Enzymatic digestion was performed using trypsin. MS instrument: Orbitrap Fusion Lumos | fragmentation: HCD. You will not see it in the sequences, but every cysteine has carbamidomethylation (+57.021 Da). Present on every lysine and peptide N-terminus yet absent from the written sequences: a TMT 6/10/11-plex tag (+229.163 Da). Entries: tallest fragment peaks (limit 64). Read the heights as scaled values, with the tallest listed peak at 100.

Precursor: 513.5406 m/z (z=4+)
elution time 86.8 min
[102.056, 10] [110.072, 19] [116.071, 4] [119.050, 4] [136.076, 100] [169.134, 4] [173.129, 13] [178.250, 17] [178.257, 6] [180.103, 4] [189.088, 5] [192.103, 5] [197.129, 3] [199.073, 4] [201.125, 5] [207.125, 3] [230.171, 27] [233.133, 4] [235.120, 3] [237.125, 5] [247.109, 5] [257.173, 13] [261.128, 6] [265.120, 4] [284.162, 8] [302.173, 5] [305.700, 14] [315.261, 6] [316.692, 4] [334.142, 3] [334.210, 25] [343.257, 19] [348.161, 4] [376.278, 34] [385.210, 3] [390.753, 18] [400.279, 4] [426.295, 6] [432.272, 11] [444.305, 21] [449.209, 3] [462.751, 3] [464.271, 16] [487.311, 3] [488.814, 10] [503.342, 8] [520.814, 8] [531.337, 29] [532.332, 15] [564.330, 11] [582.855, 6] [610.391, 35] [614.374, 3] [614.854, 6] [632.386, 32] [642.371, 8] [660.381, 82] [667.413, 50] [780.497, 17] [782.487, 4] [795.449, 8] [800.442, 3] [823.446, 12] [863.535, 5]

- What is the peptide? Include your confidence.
  1. LTSEYTSLM(ox)IGPHK [0.99]

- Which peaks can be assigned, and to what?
  376.28: y1 | 257.17: y2++ | 610.39: y3 | 305.70: y3++ | 667.41: y4 | 334.21: y4++ | 780.50: y5 | 390.75: y5++ | 464.27: y6++ | 520.81: y7++ | 564.33: y8++ | 614.85: y9++ | 343.26: b1 | 444.31: b2 | 531.34: b3 | 660.38: b4 | 823.45: b5 | 863.54: y6-CH4SO | 432.27: y6-CH4SO++ | 488.81: y7-CH4SO++ | 532.33: y8-CH4SO++ | 582.86: y9-CH4SO++ | 426.30: b2-H2O | 642.37: b4-H2O | 315.26: a1 | 503.34: a3 | 632.39: a4 | 795.45: a5 | 173.13: internal SL-CO | 189.09: internal TS | 201.13: internal SL | 207.13: internal PH-CO | 233.13: internal LM(ox)-CO | 235.12: internal PH | 237.13: internal YT-CO | 247.11: internal YT-H2O | 261.13: internal LM(ox) | 265.12: internal YT | 284.16: internal TSL-H2O | 302.17: internal TSL | 348.16: internal SLM(ox) | 449.21: internal TSLM(ox) | 102.06: Imm-E | 110.07: Imm-H | 136.08: Imm-Y | 230.17: tag ion

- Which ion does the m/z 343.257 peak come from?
  Ion: b1. m/z: 343.257. Corresponds to the first residue (L), charge 1+.

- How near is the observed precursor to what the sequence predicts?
  +7.7 ppm, based on a calculated m/z of 513.5366.

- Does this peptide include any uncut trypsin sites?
  No, none.